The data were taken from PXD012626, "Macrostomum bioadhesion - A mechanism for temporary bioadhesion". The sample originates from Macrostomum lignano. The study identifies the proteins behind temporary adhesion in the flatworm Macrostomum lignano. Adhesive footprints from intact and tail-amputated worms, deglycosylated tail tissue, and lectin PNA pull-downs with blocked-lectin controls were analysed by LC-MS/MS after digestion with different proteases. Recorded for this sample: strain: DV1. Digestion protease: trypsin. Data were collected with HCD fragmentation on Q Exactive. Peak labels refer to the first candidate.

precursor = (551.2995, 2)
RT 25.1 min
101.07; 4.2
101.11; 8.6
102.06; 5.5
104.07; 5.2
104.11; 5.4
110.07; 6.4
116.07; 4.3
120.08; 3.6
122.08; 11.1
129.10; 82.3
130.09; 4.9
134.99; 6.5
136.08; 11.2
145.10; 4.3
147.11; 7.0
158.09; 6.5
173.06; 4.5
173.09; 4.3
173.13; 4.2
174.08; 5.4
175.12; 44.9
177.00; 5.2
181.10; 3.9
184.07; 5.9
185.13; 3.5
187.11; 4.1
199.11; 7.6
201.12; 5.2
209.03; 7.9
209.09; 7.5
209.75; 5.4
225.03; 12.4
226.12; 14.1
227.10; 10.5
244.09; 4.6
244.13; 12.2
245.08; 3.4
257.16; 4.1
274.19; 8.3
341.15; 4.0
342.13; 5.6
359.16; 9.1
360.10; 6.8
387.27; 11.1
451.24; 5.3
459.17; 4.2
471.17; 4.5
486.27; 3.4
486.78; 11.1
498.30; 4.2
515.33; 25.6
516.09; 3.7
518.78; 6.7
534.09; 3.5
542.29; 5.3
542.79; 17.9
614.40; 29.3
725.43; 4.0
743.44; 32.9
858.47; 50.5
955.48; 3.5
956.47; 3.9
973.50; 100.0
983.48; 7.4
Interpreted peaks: Imm-Q (101.07); a1 (101.11); Imm-E (102.06); y1-NH3 (158.09); y1 (175.12); b2-H2O (226.12); b2-NH3 (227.10); b2 (244.13); int. DE (245.08); y2-NH3 (257.16); y2 (274.19); b3-H2O (341.15); b3-NH3 (342.13); b3 (359.16); int. DDE (360.10); y3 (387.27); int. DDEV (459.17); b4-NH3 (471.17); y4-NH3 (498.30); y4 (515.33); parent-H2O++ (542.29); parent-NH3++ (542.79); y5 (614.40); y6-H2O (725.43); y6 (743.44); y7 (858.47); y8-H2O (955.48); y8-NH3 (956.47); y8 (973.50)
Call: KDDEVQLVR
How sure: very high
PTMs: none
Chemical formula: C46H80N14O17
Error: +1.7 ppm
Intensity explained: 61%
Backbone bonds with an ion: 8 of 8
Neutral mass: 1100.584 Da
Stretches of unproven order: none